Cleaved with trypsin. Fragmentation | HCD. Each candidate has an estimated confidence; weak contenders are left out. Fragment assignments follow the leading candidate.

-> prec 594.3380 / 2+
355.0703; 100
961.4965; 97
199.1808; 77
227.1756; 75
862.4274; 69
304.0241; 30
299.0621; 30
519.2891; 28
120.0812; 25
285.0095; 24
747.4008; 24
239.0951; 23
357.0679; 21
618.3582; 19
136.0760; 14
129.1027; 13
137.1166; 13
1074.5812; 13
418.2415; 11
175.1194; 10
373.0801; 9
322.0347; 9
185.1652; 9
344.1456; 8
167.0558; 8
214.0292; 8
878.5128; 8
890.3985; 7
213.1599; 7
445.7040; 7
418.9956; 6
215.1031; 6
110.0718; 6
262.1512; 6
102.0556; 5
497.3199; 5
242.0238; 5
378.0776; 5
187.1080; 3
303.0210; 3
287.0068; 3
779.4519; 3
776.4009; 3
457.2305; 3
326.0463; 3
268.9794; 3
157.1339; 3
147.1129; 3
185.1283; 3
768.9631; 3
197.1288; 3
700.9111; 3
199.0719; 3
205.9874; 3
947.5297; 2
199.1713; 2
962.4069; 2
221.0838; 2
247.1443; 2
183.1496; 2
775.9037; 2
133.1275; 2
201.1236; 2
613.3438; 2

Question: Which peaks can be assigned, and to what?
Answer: y1 +R 175.1194; y2 +S 262.1512; y4 +GV 418.2415; y5 +T 519.2891; y6 +V 618.3582; y7 +Q(deam) 747.4008; y8 +D 862.4274; y9 +V 961.4965; y10 +L 1074.5812; b2 +IL 227.1756; a2 199.1808; internal-LV-CO 185.1652; internal-VS 187.1080; internal-VT 201.1236; internal-LV 213.1599; internal-VD 215.1031; internal-VDQ(deam) 344.1456; internal-LVDQ(deam) 457.2305

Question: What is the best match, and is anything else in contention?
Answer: ILVDQ(deam)VTGVSR 99%

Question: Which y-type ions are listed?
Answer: y1, y2, y4, y5, y6, y7, y8, y9 and y10.

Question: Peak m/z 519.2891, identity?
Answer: That's y5 at m/z 519.2891, in other words the last 5 residues (TGVSR), charge 1+.